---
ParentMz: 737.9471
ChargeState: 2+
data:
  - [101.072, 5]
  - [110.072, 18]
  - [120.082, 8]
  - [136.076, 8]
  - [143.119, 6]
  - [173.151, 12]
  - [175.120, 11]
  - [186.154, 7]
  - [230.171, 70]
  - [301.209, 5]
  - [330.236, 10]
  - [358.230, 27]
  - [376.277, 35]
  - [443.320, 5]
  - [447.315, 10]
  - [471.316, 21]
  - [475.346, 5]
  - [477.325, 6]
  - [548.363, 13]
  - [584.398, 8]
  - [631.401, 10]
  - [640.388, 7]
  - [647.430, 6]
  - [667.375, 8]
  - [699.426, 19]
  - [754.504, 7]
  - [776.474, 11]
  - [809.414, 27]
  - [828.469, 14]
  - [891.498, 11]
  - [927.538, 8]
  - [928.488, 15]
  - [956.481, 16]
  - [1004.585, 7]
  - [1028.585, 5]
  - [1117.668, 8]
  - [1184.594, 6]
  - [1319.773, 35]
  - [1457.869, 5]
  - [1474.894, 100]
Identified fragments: 1474.894 parent; 230.171 whole tag; 376.277 y1; 358.230 b1; 471.316 b2; 699.426 b4; 828.469 b5; 548.363 y3; 776.474 y5; 891.498 y6; 447.315 y2; 330.236 a1; 584.398 b3; 927.538 b6; 1117.668 y8; 1004.585 y7; 647.430 y4; 101.072 immonium Q; 1028.585 b7; 443.320 a2
Leading candidate: [+229.1629]-QLIDEVTAK[+229.1629] [confident, 99%]
Mods: a TMT 6/10/11-plex tag on the N-terminus and a TMT 6/10/11-plex tag on K9
Theoretical neutral mass: 1473.8808 Da
Error: -0.8 ppm
Cleavages seen: 8 of 8
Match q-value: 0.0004
Protein match: ATP-dependent Clp protease ATP-binding subunit (clpC2, Q0K1F3)
Location: 347-355
Taxon: Cupriavidus necator
Order not shown by the fragments: none

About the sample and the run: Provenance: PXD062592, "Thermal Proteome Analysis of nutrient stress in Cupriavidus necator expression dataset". The sample was obtained from Cupriavidus necator H16. Cells lysed in urea or heated over a 30–100 °C gradient then lysed; tryptic digestion, TMT-10plex labelling for thermal profiling; nano-LC C18, 300 min gradient; Q Exactive positive mode, top-12 DDA HCD; MaxQuant search. Experimental condition: strain: H16; material: cells. Enzyme used for proteolysis: trypsin. Mass spectrometer used: Q Exactive. Where isotope peaks gave a fragment's charge, it was converted to its singly charged m/z.